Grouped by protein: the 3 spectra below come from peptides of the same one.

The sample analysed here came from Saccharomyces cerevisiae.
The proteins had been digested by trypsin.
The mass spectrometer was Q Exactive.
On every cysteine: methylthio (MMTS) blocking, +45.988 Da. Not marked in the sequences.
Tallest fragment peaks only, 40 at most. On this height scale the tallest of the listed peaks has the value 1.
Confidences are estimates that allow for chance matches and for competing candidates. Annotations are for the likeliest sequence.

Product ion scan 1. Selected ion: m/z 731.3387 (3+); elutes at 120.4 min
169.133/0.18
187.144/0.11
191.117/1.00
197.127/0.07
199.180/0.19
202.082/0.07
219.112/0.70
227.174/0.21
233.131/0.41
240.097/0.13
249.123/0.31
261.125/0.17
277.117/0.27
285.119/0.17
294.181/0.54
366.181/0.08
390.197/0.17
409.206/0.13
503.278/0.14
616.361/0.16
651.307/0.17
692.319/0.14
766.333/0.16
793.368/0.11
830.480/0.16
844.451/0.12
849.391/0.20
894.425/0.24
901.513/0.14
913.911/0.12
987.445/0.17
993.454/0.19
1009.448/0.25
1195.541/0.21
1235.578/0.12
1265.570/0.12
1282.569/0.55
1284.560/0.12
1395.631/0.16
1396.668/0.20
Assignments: 294.181 = y2, 409.206 = y3, 651.307 = y5, 766.333 = y6, 894.425 = y7, 1009.448 = y8, 1195.541 = y9, 1282.569 = y10, 849.391 = y14^2, 913.911 = y15^2, 987.445 = y16^2, 219.112 = b2, 366.181 = b3, 191.117 = a2, 202.082 = int(NS), 249.123 = int(FE-28), 277.117 = int(FE)
Best hit: FAFENSTISWDKDNQDFK
Reliability: 99%

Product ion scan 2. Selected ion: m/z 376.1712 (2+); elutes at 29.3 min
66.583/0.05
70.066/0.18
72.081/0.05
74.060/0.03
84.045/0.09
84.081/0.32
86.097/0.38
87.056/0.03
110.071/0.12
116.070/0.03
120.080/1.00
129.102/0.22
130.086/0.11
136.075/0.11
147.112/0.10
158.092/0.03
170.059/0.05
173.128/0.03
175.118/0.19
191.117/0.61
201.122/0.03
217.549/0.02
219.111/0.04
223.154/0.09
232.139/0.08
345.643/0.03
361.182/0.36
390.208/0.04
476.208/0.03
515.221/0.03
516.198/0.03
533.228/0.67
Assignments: 175.118 = y1, 232.139 = y2, 361.182 = y3, 476.208 = y4, 533.228 = y5, 219.111 = b2, 158.092 = y1-17, 515.221 = y5-18, 516.198 = y5-17, 191.117 = a2, 84.045 = immonium E-18, 120.080 = immonium F
Best hit: AFGDEGR
Reliability: 99%

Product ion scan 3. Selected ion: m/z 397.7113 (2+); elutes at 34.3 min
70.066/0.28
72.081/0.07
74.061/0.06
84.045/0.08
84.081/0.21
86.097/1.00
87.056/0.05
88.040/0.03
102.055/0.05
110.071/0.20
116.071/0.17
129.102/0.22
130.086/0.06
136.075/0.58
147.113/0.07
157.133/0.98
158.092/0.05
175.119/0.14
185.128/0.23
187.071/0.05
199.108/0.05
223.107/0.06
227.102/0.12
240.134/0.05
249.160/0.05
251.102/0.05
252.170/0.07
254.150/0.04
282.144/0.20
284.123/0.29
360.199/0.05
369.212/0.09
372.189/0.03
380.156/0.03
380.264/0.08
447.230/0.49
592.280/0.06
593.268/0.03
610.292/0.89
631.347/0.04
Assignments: 175.119 = y1, 360.199 = y3, 447.230 = y4, 610.292 = y5, 185.128 = b2, 158.092 = y1-17, 592.280 = y5-18, 593.268 = y5-17, 157.133 = a2, 223.107 = int(YS-28), 251.102 = int(YS), 86.097 = immonium L/I, 87.056 = immonium N, 136.075 = immonium Y
Best hit: ALYSNAR
Reliability: 99%

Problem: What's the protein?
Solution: ATP-dependent bile acid permease (YBT1, P32386).